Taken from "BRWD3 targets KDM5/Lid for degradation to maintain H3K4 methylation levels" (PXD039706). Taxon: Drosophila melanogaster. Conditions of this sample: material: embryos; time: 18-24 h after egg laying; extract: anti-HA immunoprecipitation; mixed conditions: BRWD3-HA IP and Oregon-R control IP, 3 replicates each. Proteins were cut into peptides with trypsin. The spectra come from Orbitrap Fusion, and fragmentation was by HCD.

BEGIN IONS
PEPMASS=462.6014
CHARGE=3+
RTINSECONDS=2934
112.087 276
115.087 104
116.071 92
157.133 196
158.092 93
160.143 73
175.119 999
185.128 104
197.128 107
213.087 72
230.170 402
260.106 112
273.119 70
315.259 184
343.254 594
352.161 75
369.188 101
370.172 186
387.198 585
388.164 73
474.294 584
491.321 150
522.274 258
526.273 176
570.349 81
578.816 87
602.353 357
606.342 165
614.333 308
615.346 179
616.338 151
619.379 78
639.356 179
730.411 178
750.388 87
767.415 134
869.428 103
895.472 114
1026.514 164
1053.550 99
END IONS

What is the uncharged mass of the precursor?
Computed: 1384.782 Da. Method: (m/z − 1.00728) × 3.

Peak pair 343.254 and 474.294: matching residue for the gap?
The spacing comes out at 131.040. That corresponds to methionine (M), residue mass 131.040.

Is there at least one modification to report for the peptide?
Yes, report a TMT 6/10/11-plex tag on the N-terminus.

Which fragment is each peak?
- imm R-NH3, 112.09
- y1-NH3+, 158.09
- y1+, 175.12
- int(PD), 213.09
- whole tag, 230.17
- int(MQ), 260.11
- y2-NH3+, 273.12
- a1+, 315.26
- b1+, 343.25
- y3-H2O+, 369.19
- y3-NH3+, 370.17
- y3+, 387.20
- int(MQQ), 388.16
- b2+, 474.29
- y8++, 522.27
- y4-NH3+, 526.27
- b3+, 602.35
- b8++, 606.34
- y5-NH3+, 639.36
- b4+, 730.41
- y6-NH3+, 767.42
- y7-NH3+, 895.47
- y8-NH3+, 1026.51

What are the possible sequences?
1. (tmt)-IMQQIRPDR | very high, 99%

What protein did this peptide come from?
RNA helicase (DmRH5, Q8MZI3), residues 328 to 336; the same sequence is also encoded elsewhere (other genes: 1).

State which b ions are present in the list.
b1, b2, b3, b4 and b8.